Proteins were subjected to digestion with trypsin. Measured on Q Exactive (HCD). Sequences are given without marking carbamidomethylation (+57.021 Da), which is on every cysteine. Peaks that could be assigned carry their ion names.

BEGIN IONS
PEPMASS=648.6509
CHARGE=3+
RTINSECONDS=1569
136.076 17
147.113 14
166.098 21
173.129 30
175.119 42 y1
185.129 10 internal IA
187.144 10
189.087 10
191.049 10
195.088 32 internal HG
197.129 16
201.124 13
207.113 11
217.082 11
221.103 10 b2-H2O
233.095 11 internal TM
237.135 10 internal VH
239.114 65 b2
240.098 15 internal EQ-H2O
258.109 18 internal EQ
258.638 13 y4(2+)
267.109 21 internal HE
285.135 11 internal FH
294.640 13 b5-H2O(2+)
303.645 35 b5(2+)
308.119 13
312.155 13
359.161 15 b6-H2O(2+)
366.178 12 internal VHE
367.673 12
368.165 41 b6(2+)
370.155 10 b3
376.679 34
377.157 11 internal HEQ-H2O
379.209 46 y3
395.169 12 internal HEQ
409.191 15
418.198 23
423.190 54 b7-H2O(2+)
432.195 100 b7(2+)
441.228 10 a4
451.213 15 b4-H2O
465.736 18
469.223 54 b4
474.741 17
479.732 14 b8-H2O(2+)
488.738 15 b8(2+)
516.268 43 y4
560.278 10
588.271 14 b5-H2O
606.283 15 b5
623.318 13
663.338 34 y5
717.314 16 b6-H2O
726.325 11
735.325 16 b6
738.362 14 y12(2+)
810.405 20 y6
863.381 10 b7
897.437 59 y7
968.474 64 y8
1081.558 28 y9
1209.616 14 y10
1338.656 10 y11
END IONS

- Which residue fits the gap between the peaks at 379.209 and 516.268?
  The separation is 137.059, consistent with histidine (H) at residue mass 137.059.

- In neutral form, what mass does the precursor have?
  Multiplying (m/z − 1.00728) by 3 gives a neutral mass of 1942.931 Da.

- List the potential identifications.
  HTMVHEQIASFFHGFR
Reliability: 99%

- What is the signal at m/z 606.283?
  m/z 606.283 is labelled b5, which refers to the first 5 residues (HTMVH), charge 1+.